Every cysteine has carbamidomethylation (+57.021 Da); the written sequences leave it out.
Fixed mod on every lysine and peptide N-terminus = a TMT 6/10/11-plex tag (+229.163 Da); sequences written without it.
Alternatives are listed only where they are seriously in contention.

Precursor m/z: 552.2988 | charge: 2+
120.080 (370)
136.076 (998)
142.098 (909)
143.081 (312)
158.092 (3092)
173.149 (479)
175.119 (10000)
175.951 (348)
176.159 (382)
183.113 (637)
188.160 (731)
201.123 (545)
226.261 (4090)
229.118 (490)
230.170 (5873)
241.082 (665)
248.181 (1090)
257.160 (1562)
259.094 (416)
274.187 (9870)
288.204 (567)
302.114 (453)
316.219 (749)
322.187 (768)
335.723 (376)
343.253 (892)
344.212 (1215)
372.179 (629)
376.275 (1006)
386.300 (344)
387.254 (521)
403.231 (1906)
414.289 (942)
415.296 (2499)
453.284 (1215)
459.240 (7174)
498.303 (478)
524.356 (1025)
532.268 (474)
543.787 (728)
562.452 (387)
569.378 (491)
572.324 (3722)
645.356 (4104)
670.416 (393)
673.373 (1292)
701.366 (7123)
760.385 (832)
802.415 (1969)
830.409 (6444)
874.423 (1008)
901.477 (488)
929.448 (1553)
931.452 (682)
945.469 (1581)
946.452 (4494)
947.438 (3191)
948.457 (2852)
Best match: NDLEEVR - 0.99
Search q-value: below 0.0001
Observed mass: 1102.583 Da
Order not fixed by the main ion series: none
Fragment annotation:
ion	m/z
y1	175.119
y2	274.187
y3	403.231
y4	532.268
y5	645.356
y6	760.385
b1	344.212
b2	459.240
b3	572.324
b4	701.366
b5	830.409
y1-NH3	158.092
y2-NH3	257.160
y6-NH3^2	372.179
a1	316.219
a4	673.373
a5	802.415
p-NH3^2	543.787
internal DL-CO	201.123
internal DL	229.118
internal EE-H2O	241.082
internal EE	259.094
whole tag	230.170

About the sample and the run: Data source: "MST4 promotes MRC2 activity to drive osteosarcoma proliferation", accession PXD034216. The sample is from Homo sapiens. Recorded for this sample: strain: SaOS-2; material: osteosarcoma cells; tmt mix: MST4 overexpression and empty vector control, three replicates each. Cleavage enzyme: trypsin. Fragmentation: HCD; instrument: Orbitrap Fusion.